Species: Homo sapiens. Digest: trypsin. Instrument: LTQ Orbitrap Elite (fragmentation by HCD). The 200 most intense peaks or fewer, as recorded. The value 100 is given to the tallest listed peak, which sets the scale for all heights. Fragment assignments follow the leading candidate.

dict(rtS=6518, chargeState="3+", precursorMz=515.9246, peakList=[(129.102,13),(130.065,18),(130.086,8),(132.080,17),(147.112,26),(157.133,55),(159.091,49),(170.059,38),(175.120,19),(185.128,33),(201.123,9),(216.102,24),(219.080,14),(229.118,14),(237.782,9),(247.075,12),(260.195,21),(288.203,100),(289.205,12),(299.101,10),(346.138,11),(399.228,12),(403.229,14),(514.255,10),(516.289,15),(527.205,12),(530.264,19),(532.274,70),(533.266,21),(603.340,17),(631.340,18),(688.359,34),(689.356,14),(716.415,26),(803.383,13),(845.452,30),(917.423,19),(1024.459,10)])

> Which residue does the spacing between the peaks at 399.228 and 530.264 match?
The spacing of 131.036 matches methionine (M), whose residue mass is 131.040.

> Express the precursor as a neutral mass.
Computed: 1544.752 Da. Method: (m/z − 1.00728) × 3.

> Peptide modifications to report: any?
No modifications to list.

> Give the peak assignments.
  175.12 y1 +R
  288.20 y2 +L
  403.23 y3 +D
  532.27 y4 +E
  631.34 y5 +V
  688.36 y6 +G
  803.38 y7 +D
  917.42 y8 +N
  185.13 b2 +AL
  399.23 b4 +VD
  530.26 b5 +M
  514.26 y4-H2O
  157.13 a2
  201.12 VE-CO internal
  219.08 DM-CO internal
  229.12 VE internal
  247.08 DM internal
  289.21 y2+i
  689.36 y6+i

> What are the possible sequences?
ALVDMVNDGVEDLR
Confidence: 0.99
Runners-up: -

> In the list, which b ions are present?
b2, b4 and b5.